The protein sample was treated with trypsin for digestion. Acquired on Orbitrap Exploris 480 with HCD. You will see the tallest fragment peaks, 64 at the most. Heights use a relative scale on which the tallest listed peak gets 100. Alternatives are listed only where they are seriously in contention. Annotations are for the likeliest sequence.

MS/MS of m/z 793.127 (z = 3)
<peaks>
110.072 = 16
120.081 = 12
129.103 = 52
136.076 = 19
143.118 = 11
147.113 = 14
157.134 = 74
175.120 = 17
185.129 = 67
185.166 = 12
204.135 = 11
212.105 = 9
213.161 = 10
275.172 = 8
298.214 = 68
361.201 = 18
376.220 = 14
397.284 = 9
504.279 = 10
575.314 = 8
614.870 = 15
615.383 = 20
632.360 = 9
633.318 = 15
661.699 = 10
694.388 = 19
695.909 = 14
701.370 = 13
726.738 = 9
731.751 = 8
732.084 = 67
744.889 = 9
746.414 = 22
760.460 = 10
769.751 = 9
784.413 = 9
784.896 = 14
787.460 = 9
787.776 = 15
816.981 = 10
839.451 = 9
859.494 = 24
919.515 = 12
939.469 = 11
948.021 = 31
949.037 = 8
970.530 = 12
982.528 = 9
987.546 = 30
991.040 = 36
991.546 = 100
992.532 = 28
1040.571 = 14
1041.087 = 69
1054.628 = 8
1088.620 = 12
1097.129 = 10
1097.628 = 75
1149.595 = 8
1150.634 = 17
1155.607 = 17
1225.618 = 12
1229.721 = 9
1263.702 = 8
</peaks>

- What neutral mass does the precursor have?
  2376.359 Da = 3 × (m/z − 1.00728).

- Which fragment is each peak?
  147.113 y1, 204.135 y2, 275.172 y3, 376.220 y4, 504.279 y5, 633.318 y6, 746.414 y7, 859.494 y8, 987.546 y9, 614.870 y11²⁺, 991.040 y18²⁺, 1040.571 y19²⁺, 1097.129 y20²⁺, 731.751 y20³⁺, 185.129 b2, 298.214 b3, 397.284 b4, 575.314 b11²⁺, 695.909 b13²⁺, 129.103 y1-H2O, 970.530 y9-NH3, 1097.628 y10-H2O, 982.528 y18-NH3²⁺, 1088.620 y20-NH3²⁺, 157.134 a2, 185.166 internal LV-CO, 213.161 internal LV, 110.072 imm(H)

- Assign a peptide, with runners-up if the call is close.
  AILVSGHDLKDLKQLLEQTAGK [99%]